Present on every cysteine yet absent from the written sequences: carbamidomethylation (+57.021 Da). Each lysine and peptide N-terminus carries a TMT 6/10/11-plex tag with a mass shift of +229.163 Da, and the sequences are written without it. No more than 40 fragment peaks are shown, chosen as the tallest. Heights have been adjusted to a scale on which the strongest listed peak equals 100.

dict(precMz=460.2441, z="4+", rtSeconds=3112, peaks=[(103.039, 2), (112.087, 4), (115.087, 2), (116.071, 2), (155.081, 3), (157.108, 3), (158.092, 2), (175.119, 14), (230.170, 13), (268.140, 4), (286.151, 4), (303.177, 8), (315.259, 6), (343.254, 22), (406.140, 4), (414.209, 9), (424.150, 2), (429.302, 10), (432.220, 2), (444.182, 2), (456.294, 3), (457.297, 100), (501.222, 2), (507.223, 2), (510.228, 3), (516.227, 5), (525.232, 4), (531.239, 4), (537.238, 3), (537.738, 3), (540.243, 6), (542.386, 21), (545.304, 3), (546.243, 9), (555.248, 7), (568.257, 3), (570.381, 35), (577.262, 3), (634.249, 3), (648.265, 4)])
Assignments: 112.087 = immonium R-17; 157.108 = y_1-18; 158.092 = y_1-17; 175.119 = y_1; 230.170 = tag ion; 286.151 = y_2-17; 303.177 = y_2; 315.259 = a_1; 343.254 = b_1; 414.209 = y_3-18; 429.302 = a_2; 432.220 = y_3; 457.297 = b_2; 542.386 = a_3; 545.304 = y_4; 570.381 = b_3
Candidates, best first:
#1 LNLAPTVTSELEQR with a calcium ion in place of two protons (+37.947 Da) (unlocalised) - 90%
Source protein: Cardiomyopathy-associated protein 5 (Cmya5, Q70KF4)

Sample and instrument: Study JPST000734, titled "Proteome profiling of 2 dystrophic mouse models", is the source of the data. The sample material stems from Mus musculus. Sample details: strain: C57BL/6 background; material: tibialis anterior muscle; health: mixed: healthy and Duchenne muscular dystrophy models; multiplexed genotypes: wild type, mdx, mdx52 (3 mice each); fraction: IEF fraction 51. Digestion was done with trypsin. Spectra from Q Exactive, fragmentation method HCD.